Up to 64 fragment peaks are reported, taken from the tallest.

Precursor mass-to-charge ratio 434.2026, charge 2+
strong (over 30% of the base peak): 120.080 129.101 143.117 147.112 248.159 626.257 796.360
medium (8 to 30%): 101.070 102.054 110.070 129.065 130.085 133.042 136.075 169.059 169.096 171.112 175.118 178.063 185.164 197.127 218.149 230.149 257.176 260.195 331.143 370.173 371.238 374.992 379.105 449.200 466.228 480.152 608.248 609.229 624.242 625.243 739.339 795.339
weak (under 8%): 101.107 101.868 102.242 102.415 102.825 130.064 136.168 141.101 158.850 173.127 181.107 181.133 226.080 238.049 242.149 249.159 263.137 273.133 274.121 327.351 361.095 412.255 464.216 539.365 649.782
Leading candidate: AGLC(cam)W(diox)TK (90%)
Formula: C37H58N10O12S | Monoisotopic mass: 866.3956 Da | Precursor mass error: -5.7 ppm | Share of listed intensity explained: 59% | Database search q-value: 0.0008 | From protein: Sugar-phosphate isomerase, RpiB/LacA/LacB family (Fjoh_1019, A5FL61) | Protein positions: 83-89 | Organism: Flavobacterium johnsoniae
Ions assigned: a2 101.070, immonium K 101.107, b2 129.065, y1-H2O 129.101, y1-NH3 130.085, immonium C(cam) 133.042, int(GL-CO) 143.117, y1 147.112, int(GL) 171.112, y2-H2O 230.149, b3 242.149, y2 248.159, int(LC(cam)) 274.121, int(GLC(cam)) 331.143, y5 2+ 370.173, int(C(cam)W(diox)) 379.105, y3-NH3 449.200, y3 466.228, int(C(cam)W(diox)T) 480.152, y4-H2O 608.248, y4-NH3 609.229, y4 626.257, y5 739.339, y6 796.360

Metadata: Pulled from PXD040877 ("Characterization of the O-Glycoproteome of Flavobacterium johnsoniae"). The sample under study is from Flavobacterium johnsoniae UW101. The proteins underwent trypsin digestion. Measurements were performed with Orbitrap Fusion Lumos as the instrument.